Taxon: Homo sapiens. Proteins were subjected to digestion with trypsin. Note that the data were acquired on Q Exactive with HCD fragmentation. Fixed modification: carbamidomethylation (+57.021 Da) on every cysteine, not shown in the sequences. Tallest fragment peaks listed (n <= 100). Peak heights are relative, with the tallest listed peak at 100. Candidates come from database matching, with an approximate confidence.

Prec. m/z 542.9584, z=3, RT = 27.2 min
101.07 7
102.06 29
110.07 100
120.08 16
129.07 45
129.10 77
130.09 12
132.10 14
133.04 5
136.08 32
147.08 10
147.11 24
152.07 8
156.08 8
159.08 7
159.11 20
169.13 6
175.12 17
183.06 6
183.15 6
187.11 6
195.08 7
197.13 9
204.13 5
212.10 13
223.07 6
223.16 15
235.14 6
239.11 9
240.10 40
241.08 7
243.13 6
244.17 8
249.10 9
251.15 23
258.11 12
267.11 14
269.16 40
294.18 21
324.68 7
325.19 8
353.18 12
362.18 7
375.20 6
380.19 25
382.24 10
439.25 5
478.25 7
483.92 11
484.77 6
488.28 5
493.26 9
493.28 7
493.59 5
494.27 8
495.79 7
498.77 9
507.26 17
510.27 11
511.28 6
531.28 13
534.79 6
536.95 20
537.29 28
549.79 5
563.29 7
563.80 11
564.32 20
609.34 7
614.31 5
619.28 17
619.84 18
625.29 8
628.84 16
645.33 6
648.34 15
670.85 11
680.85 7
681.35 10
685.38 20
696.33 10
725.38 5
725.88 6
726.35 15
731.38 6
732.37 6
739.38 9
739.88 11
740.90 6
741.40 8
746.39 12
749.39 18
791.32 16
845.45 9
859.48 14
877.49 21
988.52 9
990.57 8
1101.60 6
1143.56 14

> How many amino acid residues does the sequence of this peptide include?
Its length is 13 residues.

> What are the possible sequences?
EQLEHIKTHELHL, 99%

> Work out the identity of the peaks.
110.07 (immonium H), 240.10 (b2-H2O), 269.16 (y2), 102.06 (a1), 537.29 (parent-NH3 3+), 380.19 (LEH internal), 251.15 (y2-H2O), 877.49 (y7), 685.38 (y11 2+), 536.95 (parent-H2O 3+), 564.32 (y9 2+), 749.39 (y6), 619.84 (y10-H2O 2+), 619.28 (b5-H2O), 628.84 (y10 2+), 648.34 (y5), 267.11 (EH internal), 859.48 (y7-H2O), 132.10 (y1), 258.11 (b2), 353.18 (b3-H2O), 670.85 (b11-H2O 2+), 739.88 (b12-H2O 2+ isotope), 382.24 (y3), 739.38 (b12-H2O 2+), 239.11 (TH internal), 249.10 (EH-H2O internal), 990.57 (y8), 741.40 (y12-NH3 2+ isotope), 241.08 (b2-NH3), 324.68 (y5 2+), 362.18 (LEH-H2O internal), 101.07 (immonium Q), 495.79 (y8 2+), 493.28 (y4-H2O), 732.37 (b6-H2O), 375.20 (y6 2+), 243.13 (LE internal), 511.28 (y4), 731.38 (y6-H2O), 740.90 (y12-NH3 2+), 439.25 (y7 2+), 614.31 (b10-H2O 2+), 549.79 (b9-H2O 2+)

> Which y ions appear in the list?
y1, y2, y3, y4, y5, y6, y7, y8, y9, y10 and y11.

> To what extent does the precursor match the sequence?
Calculated m/z 542.9581 implies an error of +0.5 ppm.

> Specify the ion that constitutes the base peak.
m/z 110.07 is immonium H: the immonium ion of histidine.

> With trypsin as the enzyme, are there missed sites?
missed=1; after K7.